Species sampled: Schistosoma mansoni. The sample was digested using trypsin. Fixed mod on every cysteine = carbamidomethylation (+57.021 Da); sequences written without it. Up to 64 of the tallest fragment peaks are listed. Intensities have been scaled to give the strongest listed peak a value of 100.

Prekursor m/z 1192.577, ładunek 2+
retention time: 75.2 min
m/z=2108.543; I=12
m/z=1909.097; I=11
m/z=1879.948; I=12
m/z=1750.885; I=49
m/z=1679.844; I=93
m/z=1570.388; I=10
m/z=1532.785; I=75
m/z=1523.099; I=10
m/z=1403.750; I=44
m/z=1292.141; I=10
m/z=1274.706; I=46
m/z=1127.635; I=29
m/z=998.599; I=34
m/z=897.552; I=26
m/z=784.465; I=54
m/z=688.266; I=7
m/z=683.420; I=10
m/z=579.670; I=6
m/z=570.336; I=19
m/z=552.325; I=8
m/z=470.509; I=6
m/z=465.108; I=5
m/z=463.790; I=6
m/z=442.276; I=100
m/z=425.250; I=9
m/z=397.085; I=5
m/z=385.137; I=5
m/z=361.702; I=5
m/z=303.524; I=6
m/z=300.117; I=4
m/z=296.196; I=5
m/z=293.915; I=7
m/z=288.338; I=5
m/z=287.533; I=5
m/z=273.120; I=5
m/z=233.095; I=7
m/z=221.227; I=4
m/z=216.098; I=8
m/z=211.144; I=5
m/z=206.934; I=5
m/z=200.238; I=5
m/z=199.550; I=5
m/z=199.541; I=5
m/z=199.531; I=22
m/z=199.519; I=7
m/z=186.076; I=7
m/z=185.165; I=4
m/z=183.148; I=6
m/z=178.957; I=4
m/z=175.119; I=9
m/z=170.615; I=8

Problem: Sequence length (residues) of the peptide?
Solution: Its length is 21 residues.

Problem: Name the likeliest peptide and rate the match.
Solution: TMGNTEAFEEFETITLQPIGR
Chance of being right: 0.99
Alternatives: nothing close

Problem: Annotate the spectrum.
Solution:
| m/z | ion |
|---|---|
| 175.119 | y1 |
| 183.148 | internal PI-CO |
| 211.144 | internal PI |
| 216.098 | internal NT |
| 233.095 | b2 |
| 273.120 | internal GNT |
| 425.250 | y4-NH3 |
| 442.276 | y4 |
| 570.336 | y5 |
| 683.420 | y6 |
| 688.266 | b7-NH3 |
| 784.465 | y7 |
| 897.552 | y8 |
| 998.599 | y9 |
| 1127.635 | y10 |
| 1274.706 | y11 |
| 1403.750 | y12 |
| 1532.785 | y13 |
| 1679.844 | y14 |
| 1750.885 | y15 |
| 1879.948 | y16 |